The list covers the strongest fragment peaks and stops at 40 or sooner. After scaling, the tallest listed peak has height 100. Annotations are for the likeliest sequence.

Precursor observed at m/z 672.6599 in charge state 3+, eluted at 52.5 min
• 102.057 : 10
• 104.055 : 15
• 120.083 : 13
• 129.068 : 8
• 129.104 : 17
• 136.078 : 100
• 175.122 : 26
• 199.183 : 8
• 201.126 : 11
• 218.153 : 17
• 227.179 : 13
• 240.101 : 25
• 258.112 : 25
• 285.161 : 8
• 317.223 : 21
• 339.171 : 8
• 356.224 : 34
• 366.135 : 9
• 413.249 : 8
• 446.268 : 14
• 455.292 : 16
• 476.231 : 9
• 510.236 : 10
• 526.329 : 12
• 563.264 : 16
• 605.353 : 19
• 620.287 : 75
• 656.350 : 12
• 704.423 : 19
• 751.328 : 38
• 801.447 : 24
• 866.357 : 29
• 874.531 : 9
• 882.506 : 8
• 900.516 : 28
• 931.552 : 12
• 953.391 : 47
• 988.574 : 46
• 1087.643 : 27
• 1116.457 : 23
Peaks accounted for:
- 175.122: y1+ +R
- 476.231: y3+ +WD
- 563.264: y4+ +S
- 620.287: y5+ +G
- 751.328: y6+ +M
- 866.357: y7+ +D
- 953.391: y8+ +S
- 1116.457: y9+ +Y
- 201.126: b2+ +LS
- 801.447: b7+
- 900.516: b8+ +V
- 882.506: b8-H2O+
- 366.135: int(YSD)
- 102.057: imm E
- 104.055: imm M
- 136.078: imm Y
Candidates, best first:
* LSKLETEVYSDMGSWDR (prob. 99%)
PTMs: none; Calculated monoisotopic mass: 2014.9306 Da; Precursor error: +13.5 ppm; Intensity explained: 54%; Backbone bonds with an ion: 10 of 16; Precursor neutral mass: 2014.958 Da
Likely also present: EQVGGGLVTVMVR (2+), giving b2+ 258.112, y5+ 605.353, y6+ 704.423, y8+ 874.531, y9+ 931.552, y10+ 988.574, y11+ 1087.643

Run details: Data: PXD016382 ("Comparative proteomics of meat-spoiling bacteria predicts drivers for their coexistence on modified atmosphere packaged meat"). The digestion used trypsin. Instrument: Q Exactive HF-X; fragmentation: HCD.